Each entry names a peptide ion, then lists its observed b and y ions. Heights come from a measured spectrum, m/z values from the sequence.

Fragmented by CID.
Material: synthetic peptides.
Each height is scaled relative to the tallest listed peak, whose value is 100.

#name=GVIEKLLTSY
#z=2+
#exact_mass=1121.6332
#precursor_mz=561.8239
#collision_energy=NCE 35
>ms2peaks
- 182.081:11% <y1>
- 269.113:21% <y2>
- 270.181:9% <b3>
- 370.161:48% <y3>
- 399.224:8% <b4>
- 471.287:4% <b9++>
- 483.779:100% <y8++>
- 527.319:5% <b5>
- 533.313:4% <y9++>
- 596.329:8% <y5>
- 640.403:14% <b6>
- 724.424:15% <y6>
- 753.487:84% <b7>
- 853.467:25% <y7>
- 854.535:35% <b8>
- 941.567:15% <b9>
- 966.551:17% <y8>

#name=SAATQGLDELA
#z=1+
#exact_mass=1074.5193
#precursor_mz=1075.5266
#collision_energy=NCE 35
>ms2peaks
- 459.220:1% <b5>
- 516.241:1% <b6>
- 617.314:4% <y6>
- 629.325:5% <b7>
- 744.352:11% <b8>
- 745.373:9% <y7>
- 846.420:9% <y8>
- 873.395:28% <b9>
- 917.457:7% <y9>
- 986.479:100% <b10>
- 988.495:1% <y10>

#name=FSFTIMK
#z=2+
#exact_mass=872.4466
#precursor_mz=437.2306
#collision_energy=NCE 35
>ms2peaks
- 147.113:3% <y1>
- 235.108:36% <b2>
- 278.153:4% <y2>
- 320.180:1% <y5++>
- 391.237:4% <y3>
- 483.224:2% <b4>
- 492.285:11% <y4>
- 596.308:1% <b5>
- 639.353:100% <y5>
- 726.385:30% <y6>
- 727.348:9% <b6>

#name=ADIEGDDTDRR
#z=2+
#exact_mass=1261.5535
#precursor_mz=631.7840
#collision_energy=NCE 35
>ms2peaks
- 300.155:2% <b3>
- 331.220:31% <y2>
- 331.664:3% <y5++>
- 417.689:16% <y7++>
- 429.198:3% <b4>
- 446.247:1% <y3>
- 482.210:2% <y8++>
- 486.219:2% <b5>
- 538.752:100% <y9++>
- 547.295:10% <y4>
- 596.265:4% <y10++>
- 601.246:10% <b6>
- 662.322:6% <y5>
- 716.273:4% <b7>
- 817.321:6% <b8>
- 834.370:2% <y7>
- 932.348:11% <b9>
- 1088.449:2% <b10>